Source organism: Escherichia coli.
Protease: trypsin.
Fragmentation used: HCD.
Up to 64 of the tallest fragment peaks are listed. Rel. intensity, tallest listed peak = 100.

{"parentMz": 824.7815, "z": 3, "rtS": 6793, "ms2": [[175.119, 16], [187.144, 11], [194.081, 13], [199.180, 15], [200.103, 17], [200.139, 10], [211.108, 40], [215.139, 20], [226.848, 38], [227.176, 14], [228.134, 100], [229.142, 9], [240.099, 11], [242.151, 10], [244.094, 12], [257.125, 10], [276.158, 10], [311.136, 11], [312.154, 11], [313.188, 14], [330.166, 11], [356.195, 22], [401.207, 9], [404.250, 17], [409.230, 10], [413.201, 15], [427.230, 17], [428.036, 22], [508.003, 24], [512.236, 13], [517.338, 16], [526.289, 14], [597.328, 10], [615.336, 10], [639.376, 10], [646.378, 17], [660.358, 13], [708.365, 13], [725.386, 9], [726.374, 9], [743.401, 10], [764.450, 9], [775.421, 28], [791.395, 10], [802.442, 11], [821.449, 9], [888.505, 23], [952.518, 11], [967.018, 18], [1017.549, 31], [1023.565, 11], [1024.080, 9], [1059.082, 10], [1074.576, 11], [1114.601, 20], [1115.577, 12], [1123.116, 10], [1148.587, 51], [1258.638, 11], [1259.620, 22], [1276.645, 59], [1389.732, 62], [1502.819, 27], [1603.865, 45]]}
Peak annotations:
internal TI-CO: 187.144
internal LL-CO: 199.180
internal QA: 200.103
a2: 200.139
b2-NH3: 211.108
internal TI: 215.139
internal LL: 227.176
b2: 228.134
internal LQ: 242.151
internal QQ: 257.125
y2: 276.158
internal IDT-H2O: 312.154
internal QAI: 313.188
internal IDT: 330.166
b3: 356.195
internal AIDT: 401.207
y3: 404.250
b4: 427.230
y4: 517.338
y5: 646.378
y12-NH3 2+: 743.401
y6: 775.421
y13 2+: 802.442
y7: 888.505
b9-H2O: 952.518
y16 2+: 967.018
y8: 1017.549
y17 2+: 1023.565
y18 2+: 1059.082
y19-NH3 2+: 1114.601
y19 2+: 1123.116
y9: 1148.587
y10-H2O: 1258.638
y10-NH3: 1259.620
y10: 1276.645
y11: 1389.732
y12: 1502.819
y13: 1603.865
Peptide call: VQQAIDTITLLQMEIEELKEK (99%)
Molecular formula: C108H186N26O37S | Precursor mass error: +1.4 ppm | Matched intensity: 71% | Backbone bonds with an ion: 16 of 20 | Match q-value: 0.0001 | Protein: Cell division protein ZapB (zapB, P0AF38) | Location: 15-35